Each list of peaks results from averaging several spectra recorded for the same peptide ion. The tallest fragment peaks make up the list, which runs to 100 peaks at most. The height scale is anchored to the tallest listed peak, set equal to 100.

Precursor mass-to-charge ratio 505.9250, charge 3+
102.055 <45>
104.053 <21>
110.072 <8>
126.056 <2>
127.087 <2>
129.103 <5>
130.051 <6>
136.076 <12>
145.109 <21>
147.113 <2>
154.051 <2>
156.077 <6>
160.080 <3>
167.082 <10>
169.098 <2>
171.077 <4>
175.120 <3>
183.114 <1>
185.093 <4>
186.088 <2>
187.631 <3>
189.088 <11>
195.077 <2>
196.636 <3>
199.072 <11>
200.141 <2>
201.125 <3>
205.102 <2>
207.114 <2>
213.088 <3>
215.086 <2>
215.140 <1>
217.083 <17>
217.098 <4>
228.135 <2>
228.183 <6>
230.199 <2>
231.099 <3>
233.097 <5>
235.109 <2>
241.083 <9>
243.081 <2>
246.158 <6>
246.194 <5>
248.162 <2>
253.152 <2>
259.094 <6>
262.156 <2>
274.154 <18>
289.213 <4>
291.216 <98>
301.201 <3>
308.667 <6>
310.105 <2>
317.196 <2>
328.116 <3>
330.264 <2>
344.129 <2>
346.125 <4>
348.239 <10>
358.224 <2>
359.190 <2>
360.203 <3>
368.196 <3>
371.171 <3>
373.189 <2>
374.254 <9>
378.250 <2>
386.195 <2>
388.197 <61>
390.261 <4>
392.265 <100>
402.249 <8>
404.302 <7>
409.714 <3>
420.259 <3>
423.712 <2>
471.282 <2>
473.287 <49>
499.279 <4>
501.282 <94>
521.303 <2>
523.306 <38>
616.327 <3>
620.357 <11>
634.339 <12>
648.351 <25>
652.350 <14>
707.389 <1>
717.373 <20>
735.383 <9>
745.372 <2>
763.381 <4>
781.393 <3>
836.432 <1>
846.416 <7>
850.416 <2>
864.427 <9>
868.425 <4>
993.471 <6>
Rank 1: [iTRAQ4plex]-ENLFSEEMTK[iTRAQ4plex]
Conf.: almost certain, 99%
Other candidates: n/a
Modified residues: an iTRAQ 4-plex tag on the N-terminus and an iTRAQ 4-plex tag on K10; Share of listed intensity explained: 81%; Protein: Aminopeptidase N (M1AAP, O96935); Location: 526-535; Species: Plasmodium falciparum; Stretches of unproven order: none
What each peak is: 392.265 y2, 291.216 y1, 501.282 b3, 388.197 b2, 473.287 a3, 102.055 imm(E), 523.306 y3, 648.351 b4, 145.109 intact tag, 104.053 imm(M), 717.373 b5-H2O, 274.154 b1, 217.083 internal SE, 652.350 y4, 634.339 y4-H2O, 189.088 internal SE-CO, 620.357 a4, 199.072 internal SE-H2O, 864.427 b6, 374.254 y2-H2O, 735.383 b5, 241.083 internal EE-H2O, 846.416 b6-H2O, 246.158 a1, 993.471 b7, 259.094 internal EE, 233.097 internal MT, 217.098 internal FS-H2O, 868.425 y6, 346.125 internal SEE, 763.381 y5-H2O, 328.116 internal SEE-H2O, 187.631 y2-H2O^2+, 360.203 a2, 231.099 internal EE-CO, 781.393 y5, 196.636 y2^2+, 371.171 b2-NH3, 235.109 internal FS, 205.102 internal MT-CO, 253.152 y3-H2O^2+, 262.156 y3^2+, 215.086 internal MT-H2O, 200.141 internal NL-CO, 228.135 internal NL, 850.416 y6-H2O, 207.114 internal FS-CO, 707.389 a5, 836.432 a6

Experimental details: The sample was taken from Plasmodium falciparum. Fragmentation used: HCD.